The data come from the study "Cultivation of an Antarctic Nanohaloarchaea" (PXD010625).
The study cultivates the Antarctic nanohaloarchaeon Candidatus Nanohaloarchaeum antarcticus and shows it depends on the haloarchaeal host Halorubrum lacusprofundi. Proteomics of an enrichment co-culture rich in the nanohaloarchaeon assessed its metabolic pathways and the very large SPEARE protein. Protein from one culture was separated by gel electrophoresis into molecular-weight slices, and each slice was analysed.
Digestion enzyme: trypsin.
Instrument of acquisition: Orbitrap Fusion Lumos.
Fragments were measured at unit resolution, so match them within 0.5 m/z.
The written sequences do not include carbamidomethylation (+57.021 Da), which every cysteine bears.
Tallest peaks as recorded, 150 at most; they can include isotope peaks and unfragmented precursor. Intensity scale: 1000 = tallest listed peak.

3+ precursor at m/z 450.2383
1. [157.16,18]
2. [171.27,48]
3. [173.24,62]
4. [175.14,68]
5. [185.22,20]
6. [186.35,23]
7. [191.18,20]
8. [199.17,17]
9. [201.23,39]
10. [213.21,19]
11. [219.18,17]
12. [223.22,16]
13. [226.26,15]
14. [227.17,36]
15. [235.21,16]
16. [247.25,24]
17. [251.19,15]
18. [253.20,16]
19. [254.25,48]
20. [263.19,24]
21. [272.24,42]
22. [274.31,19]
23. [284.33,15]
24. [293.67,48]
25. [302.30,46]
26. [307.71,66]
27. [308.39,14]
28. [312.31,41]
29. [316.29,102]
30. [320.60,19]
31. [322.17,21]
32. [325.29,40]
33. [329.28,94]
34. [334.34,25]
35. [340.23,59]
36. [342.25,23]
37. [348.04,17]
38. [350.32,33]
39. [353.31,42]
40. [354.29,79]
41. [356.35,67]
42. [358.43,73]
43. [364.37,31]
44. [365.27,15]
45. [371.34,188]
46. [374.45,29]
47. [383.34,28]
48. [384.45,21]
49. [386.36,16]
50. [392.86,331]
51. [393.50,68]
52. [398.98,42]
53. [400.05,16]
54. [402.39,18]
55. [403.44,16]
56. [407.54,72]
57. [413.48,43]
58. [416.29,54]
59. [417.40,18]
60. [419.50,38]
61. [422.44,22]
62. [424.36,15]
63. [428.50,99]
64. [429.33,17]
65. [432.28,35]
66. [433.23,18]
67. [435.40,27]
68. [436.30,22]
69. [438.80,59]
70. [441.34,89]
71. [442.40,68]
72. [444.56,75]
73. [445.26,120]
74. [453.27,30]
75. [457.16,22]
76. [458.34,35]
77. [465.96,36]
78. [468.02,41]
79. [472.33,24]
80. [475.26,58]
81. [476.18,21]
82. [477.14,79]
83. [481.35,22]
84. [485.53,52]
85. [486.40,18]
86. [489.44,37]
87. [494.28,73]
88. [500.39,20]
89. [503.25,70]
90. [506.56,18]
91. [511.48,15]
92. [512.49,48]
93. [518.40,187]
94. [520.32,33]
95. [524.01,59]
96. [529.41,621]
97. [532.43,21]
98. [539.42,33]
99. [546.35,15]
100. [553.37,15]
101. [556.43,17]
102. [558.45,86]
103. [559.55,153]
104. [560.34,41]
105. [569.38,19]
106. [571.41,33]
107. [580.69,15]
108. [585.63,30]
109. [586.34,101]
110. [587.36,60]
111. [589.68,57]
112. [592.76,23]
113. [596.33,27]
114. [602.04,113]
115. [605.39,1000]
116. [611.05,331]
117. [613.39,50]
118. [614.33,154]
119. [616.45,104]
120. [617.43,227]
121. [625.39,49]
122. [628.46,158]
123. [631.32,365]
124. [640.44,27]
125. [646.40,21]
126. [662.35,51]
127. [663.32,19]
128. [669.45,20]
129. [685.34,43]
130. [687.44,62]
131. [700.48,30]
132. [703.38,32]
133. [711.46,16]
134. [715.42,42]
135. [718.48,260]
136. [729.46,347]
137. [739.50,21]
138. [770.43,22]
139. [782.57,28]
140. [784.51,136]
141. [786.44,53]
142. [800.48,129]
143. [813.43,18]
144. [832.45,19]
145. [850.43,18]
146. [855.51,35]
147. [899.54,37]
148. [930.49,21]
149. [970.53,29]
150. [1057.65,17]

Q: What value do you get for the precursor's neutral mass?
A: It comes to 1347.693 Da, via (m/z − 1.00728) × 3.

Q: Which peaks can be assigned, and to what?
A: 175.14 y_1, 371.34 y_3, 518.40 y_4, 605.39 y_5, 718.48 y_6, 855.51 y_7, 428.50 y_7^2+, 970.53 y_8, 529.41 y_9^2+, 611.05 y_10^2+, 494.28 b_4, 631.32 b_5, 316.29 b_5^2+, 602.04 y_10-H2O^2+, 614.33 b_5-NH3

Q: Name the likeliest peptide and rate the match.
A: KYSDHISFPVR (prob. 99%)

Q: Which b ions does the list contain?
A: b4 and b5.

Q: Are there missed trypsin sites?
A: The count is 1, after K1.